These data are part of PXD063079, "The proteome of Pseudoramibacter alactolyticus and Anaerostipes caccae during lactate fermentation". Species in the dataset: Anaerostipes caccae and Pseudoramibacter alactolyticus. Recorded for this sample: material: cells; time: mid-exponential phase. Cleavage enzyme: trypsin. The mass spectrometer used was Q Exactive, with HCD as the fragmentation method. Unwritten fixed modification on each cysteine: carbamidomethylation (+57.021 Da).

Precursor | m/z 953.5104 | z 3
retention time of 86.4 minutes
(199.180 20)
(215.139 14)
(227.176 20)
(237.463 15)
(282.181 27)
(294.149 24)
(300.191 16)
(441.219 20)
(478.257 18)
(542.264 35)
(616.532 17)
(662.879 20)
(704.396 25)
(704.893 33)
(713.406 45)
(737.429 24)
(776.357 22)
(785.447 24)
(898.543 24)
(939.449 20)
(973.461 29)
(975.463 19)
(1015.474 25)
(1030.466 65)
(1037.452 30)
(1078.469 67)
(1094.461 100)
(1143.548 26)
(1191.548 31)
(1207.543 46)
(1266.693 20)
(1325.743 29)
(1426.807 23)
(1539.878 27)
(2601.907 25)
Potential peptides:
  ISVINNLLDKVDTLIIGGGM[+15.9949]AYTFM[+15.9949]K - 90%
Modified residues: oxidation on M20 and oxidation on M25; Formula: C128H212N30O39S2; Calculated mass: 2857.4969 Da; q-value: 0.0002; Protein: Phosphoglycerate kinase (pgk, B0MGD2); Protein positions: 206-231; Measured neutral mass: 2857.509 Da; Order taken from the database: I1-V3, I4-D12, G18-M20, A21-Y22, M25-K26
What each peak is:
m/z 1094.461: y10
m/z 1030.466: y10-CH4SO
m/z 1207.543: y11
m/z 713.406: b13++
m/z 542.264: y4
m/z 704.893: b13-NH3++
m/z 1037.452: y9
m/z 282.181: b3-H2O
m/z 1143.548: y11-CH4SO
m/z 704.396: b13-H2O++
m/z 294.149: y2
m/z 737.429: b7-NH3
m/z 776.357: y6
m/z 662.879: b12++
m/z 199.180: internal-LL-CO
m/z 441.219: y3
m/z 227.176: internal-LL
m/z 300.191: b3
m/z 215.139: internal-TL